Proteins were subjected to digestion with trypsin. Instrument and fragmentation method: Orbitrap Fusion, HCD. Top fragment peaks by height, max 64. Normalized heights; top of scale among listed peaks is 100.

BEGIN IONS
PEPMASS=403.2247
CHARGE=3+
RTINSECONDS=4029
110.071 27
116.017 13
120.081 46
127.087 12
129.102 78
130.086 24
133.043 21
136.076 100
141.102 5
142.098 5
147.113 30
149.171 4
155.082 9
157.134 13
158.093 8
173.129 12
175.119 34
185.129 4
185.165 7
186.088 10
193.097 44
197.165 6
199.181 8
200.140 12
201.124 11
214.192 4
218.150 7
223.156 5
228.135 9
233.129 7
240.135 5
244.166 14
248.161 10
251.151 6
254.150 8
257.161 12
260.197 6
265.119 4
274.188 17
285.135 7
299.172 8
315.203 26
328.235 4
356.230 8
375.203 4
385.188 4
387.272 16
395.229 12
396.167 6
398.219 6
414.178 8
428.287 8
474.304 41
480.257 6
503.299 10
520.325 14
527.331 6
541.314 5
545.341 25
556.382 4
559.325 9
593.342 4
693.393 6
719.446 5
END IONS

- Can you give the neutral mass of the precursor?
  1206.652 Da. Working: subtract the proton mass 1.00728 from the m/z, then multiply by 3.

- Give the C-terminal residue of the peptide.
  Arginine [R].

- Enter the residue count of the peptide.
  11 residues long.

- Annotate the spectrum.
  F immonium = 120.081 | C(cam) immonium = 133.043 | b3-H2O++ = 141.102 | y1-NH3 = 158.093 | y1 = 175.119 | a2 = 214.192 | int. IGG = 228.135 | y2-NH3 = 257.161 | y2 = 274.188 | a4 = 328.235 | b4 = 356.230 | int. IGGF = 375.203 | y3 = 387.272 | y4 = 474.304 | b5 = 503.299 | y5-H2O = 527.331 | y5 = 545.341

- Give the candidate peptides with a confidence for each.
  KIGGFC(cam)ASLVR, 0.99
Probably mixed in: LANIFTK/2 at m/z 403.74, with y1 = 147.113 | b2 = 185.129 | y2 = 248.161 | b3 = 299.172 | y3 = 395.229 | b5 = 559.325 | y6 = 693.393